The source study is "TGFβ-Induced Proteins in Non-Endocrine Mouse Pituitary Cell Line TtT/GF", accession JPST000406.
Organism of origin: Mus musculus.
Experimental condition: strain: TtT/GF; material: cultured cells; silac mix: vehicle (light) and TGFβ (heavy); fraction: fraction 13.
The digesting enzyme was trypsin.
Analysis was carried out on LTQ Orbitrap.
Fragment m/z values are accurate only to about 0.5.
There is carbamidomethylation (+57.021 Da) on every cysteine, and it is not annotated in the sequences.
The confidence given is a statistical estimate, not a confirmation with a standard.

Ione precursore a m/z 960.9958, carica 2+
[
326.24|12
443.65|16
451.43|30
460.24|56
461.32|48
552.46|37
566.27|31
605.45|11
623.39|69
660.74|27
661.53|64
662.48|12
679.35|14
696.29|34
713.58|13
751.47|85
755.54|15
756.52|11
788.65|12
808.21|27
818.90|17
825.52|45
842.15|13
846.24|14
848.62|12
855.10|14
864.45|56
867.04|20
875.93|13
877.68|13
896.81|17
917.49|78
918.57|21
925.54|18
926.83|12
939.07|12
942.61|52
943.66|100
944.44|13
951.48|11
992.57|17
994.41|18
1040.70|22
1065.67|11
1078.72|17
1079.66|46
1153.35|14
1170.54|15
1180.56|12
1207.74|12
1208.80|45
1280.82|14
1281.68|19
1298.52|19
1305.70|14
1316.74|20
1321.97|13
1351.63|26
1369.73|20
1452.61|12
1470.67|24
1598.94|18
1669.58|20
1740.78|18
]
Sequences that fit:
1. GINSNNLESQLQATQAAR[Label:13C(6)] | 99%
Mass error: +0.7 ppm; Measured neutral mass: 1919.977 Da; Residues the ladder does not order: G1-I2, S4-N6
Assignments: 451.43 [y4+]; 552.46 [y5+]; 623.39 [y6+]; 661.53 [y12++]; 696.29 [b7-NH3+]; 713.58 [b7+]; 751.47 [y7+]; 818.90 [y15++]; 825.52 [b8-NH3+]; 864.45 [y8+]; 875.93 [y16++]; 992.57 [y9+]; 1079.66 [y10+]; 1170.54 [b11+]; 1208.80 [y11+]; 1280.82 [b12-H2O+]; 1281.68 [b12-NH3+]; 1298.52 [b12+]; 1321.97 [y12+]; 1351.63 [b13-H2O+]; 1369.73 [b13+]; 1452.61 [b14-H2O+]; 1470.67 [b14+]; 1598.94 [b15+]; 1740.78 [b17+]